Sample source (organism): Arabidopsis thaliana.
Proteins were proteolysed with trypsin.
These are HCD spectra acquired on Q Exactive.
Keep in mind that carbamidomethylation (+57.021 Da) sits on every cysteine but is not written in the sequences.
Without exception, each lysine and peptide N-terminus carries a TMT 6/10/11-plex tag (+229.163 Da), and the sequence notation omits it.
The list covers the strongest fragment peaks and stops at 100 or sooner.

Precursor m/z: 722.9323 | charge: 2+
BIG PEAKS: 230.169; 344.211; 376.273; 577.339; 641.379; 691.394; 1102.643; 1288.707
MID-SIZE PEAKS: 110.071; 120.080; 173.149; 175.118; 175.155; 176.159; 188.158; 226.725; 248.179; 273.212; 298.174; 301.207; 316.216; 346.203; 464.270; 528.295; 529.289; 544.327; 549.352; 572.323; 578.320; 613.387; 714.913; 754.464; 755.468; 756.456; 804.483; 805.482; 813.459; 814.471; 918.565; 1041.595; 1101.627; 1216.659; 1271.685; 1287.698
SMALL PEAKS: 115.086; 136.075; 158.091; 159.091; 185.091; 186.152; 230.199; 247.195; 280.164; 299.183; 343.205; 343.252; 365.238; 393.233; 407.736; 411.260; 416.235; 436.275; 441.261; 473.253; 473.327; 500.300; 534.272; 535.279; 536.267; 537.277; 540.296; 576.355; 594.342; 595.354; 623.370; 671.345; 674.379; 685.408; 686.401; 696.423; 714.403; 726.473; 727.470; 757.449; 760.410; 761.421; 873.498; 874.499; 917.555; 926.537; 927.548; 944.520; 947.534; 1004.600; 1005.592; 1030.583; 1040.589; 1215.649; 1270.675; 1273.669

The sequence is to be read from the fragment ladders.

At charge 2+, a precursor m/z of 722.9323 gives a neutral mass of 1443.850 Da.

We read the y series from the C-terminus, starting from water plus a proton (19.018):
y1 376.273: +357.255 = K(+229.16)
y(n) 594.342: +218.069 = a gap consistent with A + M(+15.99), or M + S
y(n) 691.394: +97.052 = P
y(n) 804.483: +113.089 = L/I
y(n) 917.555: +113.072 = L/I
y(n) 1004.600: +87.045 = S
What is left from the last y ion to MH+: 440.26 = a gap consistent with N + P, after taking off the terminal +229.16

From the N-terminus, the b series, with one proton (1.007) as its origin:
b1 344.211: +343.204 = N with the terminal +229.16
b2 441.261: +97.050 = P
b3 528.295: +87.034 = S
b4 641.379: +113.084 = L/I
b5 754.464: +113.085 = L/I
Interval from the last b ion to the full peptide (MH+ less H2O): 672.38 = a gap, not read here

What the steps support is NPSLLP<gap 218.069>K; they leave the rest open. Mass does not tell L from I, so L stands for either.

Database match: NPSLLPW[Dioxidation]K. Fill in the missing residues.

The gap of 218.069 is W[Dioxidation], calculated 218.069.
Peptide mass: 1443.849 Da (calculated).

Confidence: very likely
Annotated peaks: 159.09 -> immonium W; 230.17 -> intact tag; 280.16 -> internal-PSL-H2O; 298.17 -> internal-PSL; 299.18 -> internal-PSL isotope; 316.22 -> a1; 344.21 -> b1; 376.27 -> y1; 411.26 -> internal-PSLL; 441.26 -> b2; 500.30 -> a3; 528.30 -> b3; 594.34 -> y2; 595.35 -> y2 isotope; 613.39 -> a4; 623.37 -> b4-H2O; 641.38 -> b4; 691.39 -> y3; 726.47 -> a5; 754.46 -> b5; 804.48 -> y4; 917.56 -> y5; 1004.60 -> y6